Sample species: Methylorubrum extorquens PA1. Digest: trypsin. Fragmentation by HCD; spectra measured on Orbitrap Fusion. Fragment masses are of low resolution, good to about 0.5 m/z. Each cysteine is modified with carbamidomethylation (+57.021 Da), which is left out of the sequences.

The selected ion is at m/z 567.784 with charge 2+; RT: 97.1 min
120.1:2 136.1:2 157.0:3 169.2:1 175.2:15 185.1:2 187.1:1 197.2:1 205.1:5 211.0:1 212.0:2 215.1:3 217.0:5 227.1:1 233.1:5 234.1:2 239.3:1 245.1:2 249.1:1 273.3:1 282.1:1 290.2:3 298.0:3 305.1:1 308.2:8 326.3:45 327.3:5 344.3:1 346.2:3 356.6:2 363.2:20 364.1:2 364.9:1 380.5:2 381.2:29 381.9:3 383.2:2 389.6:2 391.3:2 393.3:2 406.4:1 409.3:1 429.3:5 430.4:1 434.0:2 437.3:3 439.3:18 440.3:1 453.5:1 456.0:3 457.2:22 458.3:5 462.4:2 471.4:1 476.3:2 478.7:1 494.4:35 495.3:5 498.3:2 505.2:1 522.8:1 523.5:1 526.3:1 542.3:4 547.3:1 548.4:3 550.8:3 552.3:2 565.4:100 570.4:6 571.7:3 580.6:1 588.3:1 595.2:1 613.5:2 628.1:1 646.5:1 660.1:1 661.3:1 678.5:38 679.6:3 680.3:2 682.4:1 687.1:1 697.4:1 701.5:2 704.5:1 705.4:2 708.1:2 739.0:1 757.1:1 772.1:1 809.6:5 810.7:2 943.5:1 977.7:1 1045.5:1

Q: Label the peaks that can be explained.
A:
* 175.2 = y1 +R
* 290.2 = y2 +D
* 437.3 = y3 +F
* 494.4 = y4 +G
* 565.4 = y5 +A
* 678.5 = y6 +I
* 809.6 = y7 +M
* 456.0 = y8 2+ +T
* 326.3 = b3 +[Gln->pyro-Glu]-QLT
* 457.2 = b4 +M
* 570.4 = b5 +I
* 548.4 = y5-NH3
* 308.2 = b3-H2O
* 439.3 = b4-H2O
* 429.3 = a4
* 120.1 = imm. F
* 458.3 = b4 isotope
* 495.3 = y4 isotope
* 679.6 = y6 isotope
* 810.7 = y7 isotope

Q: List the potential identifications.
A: [Gln->pyro-Glu]-QLTMIAGFDR
Probability correct: 0.99

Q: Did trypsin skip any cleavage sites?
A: None were missed.